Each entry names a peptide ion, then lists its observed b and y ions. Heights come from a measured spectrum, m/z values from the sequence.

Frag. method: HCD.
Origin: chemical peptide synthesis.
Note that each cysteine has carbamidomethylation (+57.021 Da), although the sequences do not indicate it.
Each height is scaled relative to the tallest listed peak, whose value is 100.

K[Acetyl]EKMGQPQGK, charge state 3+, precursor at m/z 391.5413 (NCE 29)
147.113   29 [y(1)]; 204.134   24 [y(2)];
215.126   33 [y(4)(2+)]; 300.155   25 [b(2)];
308.660   4 [b(5)(2+)]; 332.193   13 [y(3)];
372.689   3 [b(6)(2+)]; 429.246   100 [y(4)];
437.234   4 [y(8)(2+)]; 559.291   3 [b(4)];
614.326   8 [y(6)]; 616.312   15 [b(5)];
744.371   5 [b(6)]; 745.366   6 [y(7)]

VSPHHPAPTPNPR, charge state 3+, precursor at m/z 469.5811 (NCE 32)
175.119   10 [y(1)]; 187.108   27 [b(2)];
242.137   17 [y(4)(2+)]; 272.172   8 [y(2)];
292.661   3 [y(5)(2+)]; 328.169   3 [b(6)(2+)];
341.188   23 [y(6)(2+)]; 363.688   11 [b(7)(2+)];
386.215   3 [y(3)]; 421.219   4 [b(4)];
425.233   4 [y(8)(2+)]; 483.267   99 [y(4)];
493.762   19 [y(9)(2+)]; 558.278   16 [b(5)];
562.291   8 [y(10)(2+)]; 584.315   11 [y(5)];
610.818   18 [y(11)(2+)]; 654.334   8 [y(12)(2+)];
655.331   4 [b(6)]; 681.368   89 [y(6)];
726.368   6 [b(7)]; 752.405   10 [y(7)];
849.458   100 [y(8)]; 986.517   12 [y(9)]

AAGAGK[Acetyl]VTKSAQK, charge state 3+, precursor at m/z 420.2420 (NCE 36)
143.081   86 [b(2)]; 147.113   40 [y(1)];
200.103   29 [b(3)]; 275.171   17 [y(2)];
299.171   38 [b(7)(2+)]; 346.208   23 [y(3)];
381.229   4 [y(7)(2+)]; 433.241   62 [y(4)];
466.282   17 [y(8)(2+)]; 494.793   43 [y(9)(2+)];
498.267   3 [b(6)]; 530.311   17 [y(10)(2+)];
558.822   25 [y(11)(2+)]; 561.336   30 [y(5)];
594.341   4 [y(12)(2+)]; 597.336   4 [b(7)];
662.383   100 [y(6)]; 761.452   90 [y(7)];
913.510   3 [b(10)]; 931.557   8 [y(8)];
988.579   15 [y(9)]

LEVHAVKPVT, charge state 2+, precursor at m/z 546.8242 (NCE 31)
110.071   39 [immonium H]; 120.066   34 [y(1)];
219.134   18 [y(2)]; 243.134   90 [b(2)];
316.187   71 [y(3)]; 376.227   100 [y(7)(2+)];
425.761   63 [y(8)(2+)]; 437.761   42 [b(8)(2+)];
444.282   27 [y(4)]; 479.261   36 [b(4)];
487.295   79 [b(9)(2+)]; 490.282   17 [y(9)(2+)];
543.350   20 [y(5)]; 550.298   78 [b(5)];
614.387   54 [y(6)]; 649.367   80 [b(6)];
751.446   56 [y(7)]; 777.462   31 [b(7)]

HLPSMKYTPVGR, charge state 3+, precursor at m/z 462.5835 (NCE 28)
175.119   4 [y(1)]; 214.634   15 [y(4)(2+)];
232.140   3 [y(2)]; 251.150   90 [b(2)];
265.158   5 [y(5)(2+)]; 331.209   4 [y(3)];
410.737   6 [y(7)(2+)]; 428.262   81 [y(4)];
429.221   8 [b(7)(2+)]; 435.235   7 [b(4)];
476.258   4 [y(8)(2+)]; 479.744   11 [b(8)(2+)];
519.774   7 [y(9)(2+)]; 529.309   44 [y(5)];
566.276   18 [b(5)]; 568.300   100 [y(10)(2+)];
624.842   13 [y(11)(2+)]; 692.373   52 [y(6)];
694.370   11 [b(6)]; 820.468   7 [y(7)];
951.508   3 [y(8)]; 1038.540   2 [y(9)]

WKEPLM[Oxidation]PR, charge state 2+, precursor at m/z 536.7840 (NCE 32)
272.172   7 [y(2)]; 315.182   24 [b(2)];
419.207   2 [y(3)]; 443.744   15 [y(7)(2+)];
444.224   33 [b(3)]; 532.291   2 [y(4)];
629.344   100 [y(5)]; 758.387   86 [y(6)];
886.482   11 [y(7)]

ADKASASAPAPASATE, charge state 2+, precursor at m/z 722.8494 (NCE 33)
148.060   35 [y(1)]; 187.071   3 [b(2)];
249.108   100 [y(2)]; 315.166   7 [b(3)];
320.145   5 [y(3)]; 386.203   15 [b(4)];
407.177   6 [y(4)]; 435.719   5 [b(10)(2+)];
473.235   15 [b(5)]; 478.214   2 [y(5)];
484.246   7 [b(11)(2+)]; 519.764   5 [b(12)(2+)];
544.273   19 [b(6)]; 563.280   7 [b(13)(2+)];
575.267   70 [y(6)]; 598.799   3 [b(14)(2+)];
631.305   16 [b(7)]; 646.304   6 [y(7)];
649.323   5 [b(15)(2+)]; 702.342   37 [b(8)];
743.357   25 [y(8)]; 799.394   11 [b(9)];
814.394   5 [y(9)]; 870.432   61 [b(10)];
967.484   3 [b(11)]; 1038.521   17 [b(12)];
1125.553   11 [b(13)]; 1196.591   13 [b(14)];
1297.638   2 [b(15)]

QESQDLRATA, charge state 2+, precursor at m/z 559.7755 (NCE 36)
191.103   9 [y(2)]; 258.108   9 [b(2)];
262.140   1 [y(3)]; 345.140   6 [b(3)];
418.241   23 [y(4)]; 515.252   10 [b(9)(2+)];
531.325   100 [y(5)]; 646.352   57 [y(6)];
774.410   21 [y(7)]; 861.442   93 [y(8)];
990.485   17 [y(9)]

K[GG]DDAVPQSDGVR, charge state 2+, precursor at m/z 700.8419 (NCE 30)
175.119   3 [y(1)]; 331.209   7 [y(3)];
358.172   6 [b(2)]; 473.199   4 [b(3)];
533.268   3 [y(5)]; 544.236   7 [b(4)];
643.305   28 [b(5)]; 758.379   100 [y(7)];
857.448   9 [y(8)]; 928.485   5 [y(9)];
1043.512   10 [y(10)]; 1158.539   6 [y(11)]

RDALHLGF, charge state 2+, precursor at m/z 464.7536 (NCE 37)
166.086   10 [y(1)]; 223.108   9 [y(2)];
272.135   3 [b(2)]; 297.161   42 [b(5)(2+)];
343.172   8 [b(3)]; 353.703   2 [b(6)(2+)];
382.214   4 [b(7)(2+)]; 456.257   100 [b(4)];
593.315   55 [b(5)]

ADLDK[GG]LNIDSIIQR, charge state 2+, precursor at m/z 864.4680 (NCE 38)
175.119   24 [y(1)]; 187.071   6 [b(2)];
300.155   5 [b(3)]; 303.178   15 [y(2)];
415.182   6 [b(4)]; 416.262   15 [y(3)];
529.346   8 [y(4)]; 616.378   72 [y(5)];
657.320   8 [b(5)]; 713.383   3 [b(12)(2+)];
731.405   47 [y(6)]; 770.404   3 [b(6)];
844.489   34 [y(7)]; 958.532   100 [y(8)];
1071.616   68 [y(9)]; 1313.754   8 [y(10)];
1428.781   8 [y(11)]

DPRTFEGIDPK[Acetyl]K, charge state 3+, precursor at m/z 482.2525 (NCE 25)
147.113   9 [y(1)]; 207.639   5 [y(3)(2+)];
265.153   12 [y(4)(2+)]; 317.218   8 [y(2)];
321.695   7 [y(5)(2+)]; 350.205   2 [y(6)(2+)];
369.188   2 [b(3)]; 373.677   20 [b(6)(2+)];
402.188   17 [b(7)(2+)]; 414.271   98 [y(3)];
414.727   1 [y(7)(2+)]; 458.730   8 [b(8)(2+)];
470.236   12 [b(4)]; 516.243   4 [b(9)(2+)];
529.298   100 [y(4)]; 616.835   3 [y(10)(2+)];
617.304   18 [b(5)]; 642.382   8 [y(5)];
665.362   2 [y(11)(2+)]; 699.404   50 [y(6)];
746.347   13 [b(6)]; 803.368   65 [b(7)];
828.446   7 [y(7)]; 916.452   8 [b(8)]

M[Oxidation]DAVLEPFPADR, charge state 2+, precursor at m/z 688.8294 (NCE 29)
175.119   9 [y(1)]; 263.070   45 [b(2)];
334.107   74 [b(3)]; 351.682   1 [y(6)(2+)];
433.175   34 [b(4)]; 458.236   15 [y(4)];
546.259   9 [b(5)]; 605.304   3 [y(5)];
675.302   7 [b(6)]; 702.357   100 [y(6)];
831.400   40 [y(7)]; 944.484   76 [y(8)];
1043.552   26 [y(9)]; 1114.589   9 [y(10)];
1229.616   2 [y(11)]

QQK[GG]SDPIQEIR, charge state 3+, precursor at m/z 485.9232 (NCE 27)
175.119   5 [y(1)]; 257.124   2 [b(2)];
273.156   2 [y(4)(2+)]; 288.203   10 [y(2)];
351.164   2 [b(5)(2+)]; 378.224   26 [y(6)(2+)];
399.691   3 [b(6)(2+)]; 417.246   16 [y(3)];
456.233   2 [b(7)(2+)]; 499.262   1 [b(3)];
545.304   100 [y(4)]; 600.323   3 [y(9)(2+)];
658.388   11 [y(5)]; 701.321   4 [b(5)];
755.441   14 [y(6)]; 798.374   2 [b(6)];
870.468   1 [y(7)]